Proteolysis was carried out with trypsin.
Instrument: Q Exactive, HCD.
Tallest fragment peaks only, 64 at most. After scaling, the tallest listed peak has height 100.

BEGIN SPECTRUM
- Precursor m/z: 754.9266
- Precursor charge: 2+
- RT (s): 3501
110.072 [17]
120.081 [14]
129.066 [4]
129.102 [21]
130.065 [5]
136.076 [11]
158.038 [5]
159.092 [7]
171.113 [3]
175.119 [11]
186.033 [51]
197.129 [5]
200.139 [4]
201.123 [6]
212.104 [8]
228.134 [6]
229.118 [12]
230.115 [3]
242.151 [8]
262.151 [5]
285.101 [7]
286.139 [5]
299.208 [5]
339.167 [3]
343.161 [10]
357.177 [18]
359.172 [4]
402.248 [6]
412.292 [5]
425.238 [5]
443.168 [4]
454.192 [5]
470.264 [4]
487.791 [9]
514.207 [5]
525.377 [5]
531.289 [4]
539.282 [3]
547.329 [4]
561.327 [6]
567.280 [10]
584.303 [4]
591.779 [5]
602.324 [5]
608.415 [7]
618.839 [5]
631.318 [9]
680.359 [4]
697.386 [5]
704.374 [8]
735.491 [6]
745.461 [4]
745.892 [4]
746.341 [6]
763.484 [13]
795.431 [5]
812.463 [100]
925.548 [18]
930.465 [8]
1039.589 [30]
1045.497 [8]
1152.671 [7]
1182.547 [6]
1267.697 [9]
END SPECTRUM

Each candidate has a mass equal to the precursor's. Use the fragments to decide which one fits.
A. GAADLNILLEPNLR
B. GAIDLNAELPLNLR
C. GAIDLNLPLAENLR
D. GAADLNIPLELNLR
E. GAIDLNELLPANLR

The answer is C. Matching b and y ions: 3 for A, 11 for B, 15 for C, 3 for D and 11 for E.

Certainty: 99%
Peak labels: y1 (175.119), y3 (402.248), y4 (531.289), y5 (602.324), y7 (812.463), y8 (925.548), y9 (1039.589), y10 (1152.671), y11 (1267.697), b2 (129.066), b3 (242.151), b4 (357.177), b5 (470.264), b6 (584.303), b7 (697.386), y7-NH3 (795.431), b4-H2O (339.167), b6-NH3 (567.280), b7-NH3 (680.359), internal-LN-CO (200.139), internal-ID-CO (201.123), internal-LN (228.134), internal-ID (229.118), internal-DLN (343.161)